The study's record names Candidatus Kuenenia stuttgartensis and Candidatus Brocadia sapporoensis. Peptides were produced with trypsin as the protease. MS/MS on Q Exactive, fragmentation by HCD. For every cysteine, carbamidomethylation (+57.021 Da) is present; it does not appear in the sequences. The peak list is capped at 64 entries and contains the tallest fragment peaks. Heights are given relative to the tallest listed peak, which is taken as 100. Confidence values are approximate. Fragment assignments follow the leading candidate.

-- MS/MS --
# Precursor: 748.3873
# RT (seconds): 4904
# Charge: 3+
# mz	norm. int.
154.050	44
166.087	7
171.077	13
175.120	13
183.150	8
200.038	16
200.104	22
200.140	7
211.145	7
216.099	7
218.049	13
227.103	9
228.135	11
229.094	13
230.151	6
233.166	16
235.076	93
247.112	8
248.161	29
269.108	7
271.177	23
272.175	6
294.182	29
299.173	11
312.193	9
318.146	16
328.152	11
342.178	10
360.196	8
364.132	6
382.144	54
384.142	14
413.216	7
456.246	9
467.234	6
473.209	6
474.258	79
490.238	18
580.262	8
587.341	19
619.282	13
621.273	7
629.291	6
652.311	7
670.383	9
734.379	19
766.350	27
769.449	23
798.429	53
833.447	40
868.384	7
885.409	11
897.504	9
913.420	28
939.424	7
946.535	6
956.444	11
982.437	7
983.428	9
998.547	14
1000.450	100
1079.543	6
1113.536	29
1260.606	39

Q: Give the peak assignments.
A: 248.161 -> y2 +TK, 474.258 -> y4 +PE, 587.341 -> y5 +L, 734.379 -> y6 +M(ox), 833.447 -> y7 +V, 946.535 -> y8 +I, 200.104 -> b3 +AAG, 299.173 -> b4 +V, 413.216 -> b5 +N, 629.291 -> b7 +TD, 885.409 -> b9 +QQ, 956.444 -> b10 +A, 230.151 -> y2-H2O, 456.246 -> y4-H2O, 670.383 -> y6-CH4SO, 769.449 -> y7-CH4SO, 868.384 -> b9-NH3, 939.424 -> b10-NH3, 271.177 -> a4, 228.135 -> int. AGV, 328.152 -> int. PET, 342.178 -> int. LNN, 360.196 -> int. IVM(ox)

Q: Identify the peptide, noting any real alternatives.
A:
#1 AAGVNTDQQALNNIVM(ox)LPETK [confident]
Probably mixed in: SM(ox)FISFFENSNR (2+), giving 175.120 -> y1, 235.076 -> b2, 382.144 -> b3, 490.238 -> y4, 619.282 -> y5, 766.350 -> y6, 913.420 -> y7, 1000.450 -> y8, 1113.536 -> y9, 1260.606 -> y10